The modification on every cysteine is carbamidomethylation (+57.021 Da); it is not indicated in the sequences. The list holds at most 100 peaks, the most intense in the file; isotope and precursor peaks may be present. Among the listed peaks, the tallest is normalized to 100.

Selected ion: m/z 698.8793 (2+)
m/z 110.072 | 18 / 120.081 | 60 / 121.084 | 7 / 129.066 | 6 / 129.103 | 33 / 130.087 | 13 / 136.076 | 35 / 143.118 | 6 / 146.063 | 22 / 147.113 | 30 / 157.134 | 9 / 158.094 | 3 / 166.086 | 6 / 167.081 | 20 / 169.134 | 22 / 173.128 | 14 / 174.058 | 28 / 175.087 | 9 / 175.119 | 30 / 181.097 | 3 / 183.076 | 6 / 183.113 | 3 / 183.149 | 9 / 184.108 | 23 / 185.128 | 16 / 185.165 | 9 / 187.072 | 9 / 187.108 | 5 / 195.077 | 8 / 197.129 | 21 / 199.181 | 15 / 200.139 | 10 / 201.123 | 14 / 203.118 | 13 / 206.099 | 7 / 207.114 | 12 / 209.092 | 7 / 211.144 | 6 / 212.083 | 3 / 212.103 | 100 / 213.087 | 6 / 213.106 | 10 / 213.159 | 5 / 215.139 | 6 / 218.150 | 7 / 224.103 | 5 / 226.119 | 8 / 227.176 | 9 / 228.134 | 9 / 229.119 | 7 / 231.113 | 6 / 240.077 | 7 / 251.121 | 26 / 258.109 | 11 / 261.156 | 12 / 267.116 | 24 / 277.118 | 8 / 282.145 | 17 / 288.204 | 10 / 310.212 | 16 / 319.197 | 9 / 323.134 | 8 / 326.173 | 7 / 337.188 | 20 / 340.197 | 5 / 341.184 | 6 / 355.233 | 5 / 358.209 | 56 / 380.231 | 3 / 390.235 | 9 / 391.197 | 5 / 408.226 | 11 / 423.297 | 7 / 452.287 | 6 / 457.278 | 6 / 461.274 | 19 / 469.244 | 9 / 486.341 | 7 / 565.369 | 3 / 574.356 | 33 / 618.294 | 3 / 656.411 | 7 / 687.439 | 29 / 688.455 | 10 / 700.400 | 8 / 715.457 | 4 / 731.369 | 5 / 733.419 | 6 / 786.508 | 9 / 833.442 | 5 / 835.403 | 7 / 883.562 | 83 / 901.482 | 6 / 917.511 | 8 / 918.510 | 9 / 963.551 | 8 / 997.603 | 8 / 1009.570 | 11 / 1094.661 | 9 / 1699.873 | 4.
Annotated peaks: 129.103 [y1-H2O], 130.087 [y1-NH3], 146.063 [a1], 147.113 [y1], 174.058 [b1], 200.139 [y2-H2O], 201.123 [y2-NH3], 218.150 [y2], 310.212 [int PVI], 319.197 [y3], 390.235 [y4], 408.226 [int PNPV], 423.297 [int PVII], 461.274 [y5], 565.369 [int PVIIAA], 574.356 [y6], 687.439 [y7], 786.508 [y8], 883.562 [y9], 997.603 [y10], 1094.661 [y11]
Candidate sequences:
#1 [+42.0106]-MEPNPVIIAATAK, 99%
Modifications: acetylation on the N-terminus | Formula: C62H105N15O19S | Calculated monoisotopic mass: 1395.7432 Da | Neutral mass: 1395.744 Da | Order taken from the database: none

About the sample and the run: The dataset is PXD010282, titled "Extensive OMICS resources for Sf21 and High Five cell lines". Species in the dataset: Spodoptera frugiperda and Trichoplusia ni. The protein sample was treated with trypsin for digestion. The peak lists were processed by MaxQuant, which moves fragments of known charge to their 1+ m/z.